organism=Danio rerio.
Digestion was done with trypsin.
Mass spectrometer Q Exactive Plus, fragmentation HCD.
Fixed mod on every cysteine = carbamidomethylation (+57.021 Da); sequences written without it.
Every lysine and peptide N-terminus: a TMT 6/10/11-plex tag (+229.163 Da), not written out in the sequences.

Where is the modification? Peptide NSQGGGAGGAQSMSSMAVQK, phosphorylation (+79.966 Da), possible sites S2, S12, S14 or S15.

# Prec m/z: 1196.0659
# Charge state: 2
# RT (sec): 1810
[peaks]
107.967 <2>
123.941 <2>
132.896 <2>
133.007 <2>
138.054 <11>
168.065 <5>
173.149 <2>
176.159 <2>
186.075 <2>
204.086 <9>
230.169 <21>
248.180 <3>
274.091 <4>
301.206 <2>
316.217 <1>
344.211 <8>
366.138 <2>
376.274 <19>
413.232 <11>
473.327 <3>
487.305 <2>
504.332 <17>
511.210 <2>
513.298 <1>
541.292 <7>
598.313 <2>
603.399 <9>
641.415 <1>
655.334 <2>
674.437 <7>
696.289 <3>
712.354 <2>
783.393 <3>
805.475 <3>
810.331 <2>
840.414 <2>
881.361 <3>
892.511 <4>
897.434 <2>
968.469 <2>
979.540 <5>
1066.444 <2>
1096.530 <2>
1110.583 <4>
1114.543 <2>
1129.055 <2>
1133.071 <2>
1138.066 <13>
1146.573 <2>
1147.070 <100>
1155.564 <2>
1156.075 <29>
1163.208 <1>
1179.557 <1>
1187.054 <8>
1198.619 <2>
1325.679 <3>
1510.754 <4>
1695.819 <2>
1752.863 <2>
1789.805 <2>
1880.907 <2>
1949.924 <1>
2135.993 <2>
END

The modification must be on S2, not on S12, to fit b4 at 696.289, b7 at 881.361 and y13 at 1510.754. Modification at S2 explains y7 at 979.540, y8 at 1110.583 and y13 at 1510.754; modification at S14 does not. Looking at y6 at 892.511, y7 at 979.540 and y8 at 1110.583, the match is with S2, not with S15. Assigned site S2: NS[Phospho]QGGGAGGAQSMSSMAVQK.

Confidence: confident
Ions assigned: parent-H3PO4++ 1147.070 | tag ion 230.169 | y1 376.274 | y2 504.332 | b2-H3PO4 413.232 | y3 603.399 | b1 344.211 | parent-H2O++ 1187.054 | b3-H3PO4 541.292 | y4 674.437 | y7 979.540 | y6 892.511 | y8 1110.583 | y13 1510.754 | y5 805.475 | b4 696.289 | b7-H3PO4 783.393 | b7 881.361 | y10 1325.679 | b11-H3PO4 1096.530 | b2 511.210 | b6-H3PO4 712.354 | y17 1752.863 | b10-H3PO4 968.469 | b6 810.331 | b5-H3PO4 655.334 | b10 1066.444 | b9-H3PO4 897.434 | b4-H3PO4 598.313 | b8-H3PO4 840.414 | b18-H3PO4 1789.805 | y18 1880.907 | y2-NH3 487.305 | y16 1695.819 | y19-H3PO4 1949.924 | a1 316.217